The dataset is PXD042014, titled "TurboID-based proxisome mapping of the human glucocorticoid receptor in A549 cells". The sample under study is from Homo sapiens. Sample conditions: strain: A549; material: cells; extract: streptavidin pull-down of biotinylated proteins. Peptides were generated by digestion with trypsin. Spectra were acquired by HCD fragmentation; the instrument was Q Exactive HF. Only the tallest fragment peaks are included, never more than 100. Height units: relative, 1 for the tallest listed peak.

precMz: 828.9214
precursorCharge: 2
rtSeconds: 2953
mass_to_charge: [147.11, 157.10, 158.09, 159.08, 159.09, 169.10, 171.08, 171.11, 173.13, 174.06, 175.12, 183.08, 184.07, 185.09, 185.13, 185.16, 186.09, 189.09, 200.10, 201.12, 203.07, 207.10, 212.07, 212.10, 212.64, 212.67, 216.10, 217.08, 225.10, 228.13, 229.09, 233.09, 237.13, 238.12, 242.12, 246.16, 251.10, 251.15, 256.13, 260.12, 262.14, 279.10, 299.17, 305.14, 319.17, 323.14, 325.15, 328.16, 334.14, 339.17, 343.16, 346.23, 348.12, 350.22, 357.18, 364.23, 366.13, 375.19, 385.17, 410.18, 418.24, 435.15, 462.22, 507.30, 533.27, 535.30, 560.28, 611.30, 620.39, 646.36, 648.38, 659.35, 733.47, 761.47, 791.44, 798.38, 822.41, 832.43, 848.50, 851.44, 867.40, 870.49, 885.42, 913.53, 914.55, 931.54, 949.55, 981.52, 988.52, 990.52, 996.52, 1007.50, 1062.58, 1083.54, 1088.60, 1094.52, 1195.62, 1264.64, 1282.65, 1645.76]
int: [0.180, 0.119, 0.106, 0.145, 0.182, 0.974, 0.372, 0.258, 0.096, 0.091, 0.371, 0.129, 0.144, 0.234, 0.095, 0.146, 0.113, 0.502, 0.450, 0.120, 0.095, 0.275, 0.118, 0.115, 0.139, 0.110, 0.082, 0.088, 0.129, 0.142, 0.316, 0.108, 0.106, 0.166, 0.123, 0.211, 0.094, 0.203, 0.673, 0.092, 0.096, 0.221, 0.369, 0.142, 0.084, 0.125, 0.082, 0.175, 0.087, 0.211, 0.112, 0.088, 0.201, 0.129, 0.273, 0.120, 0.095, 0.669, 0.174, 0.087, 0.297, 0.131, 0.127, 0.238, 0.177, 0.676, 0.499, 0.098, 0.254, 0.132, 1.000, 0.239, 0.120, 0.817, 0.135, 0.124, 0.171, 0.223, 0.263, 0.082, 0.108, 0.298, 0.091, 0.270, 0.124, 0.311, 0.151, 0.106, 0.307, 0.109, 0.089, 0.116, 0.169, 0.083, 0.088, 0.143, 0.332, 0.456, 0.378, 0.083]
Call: AQVVHLLSTMDSPAST (confident, 99%)
Formula: C70H117N19O25S; Mass error: +5.7 ppm; Intensity explained: 44%; Bond coverage: 10 of 15; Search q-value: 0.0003; Neutral mass: 1655.828 Da
Explained peaks: 183.08 = b2-NH3, 189.09 = y2-H2O, 200.10 = b2, 207.10 = y2, 238.12 = SPA-H2O internal, 256.13 = SPA internal, 260.12 = y3-H2O, 299.17 = b3, 343.16 = SPAS internal, 350.22 = VHL internal, 357.18 = y4-H2O, 364.23 = HLL internal, 375.19 = y4, 435.15 = STMD internal, 462.22 = y5, 507.30 = a5, 535.30 = b5, 620.39 = a6, 648.38 = b6, 733.47 = a7, 761.47 = b7, 848.50 = b8, 931.54 = b9-H2O, 949.55 = b9, 1062.58 = b10-H2O, 1195.62 = b11, 1264.64 = b12-H2O, 1282.65 = b12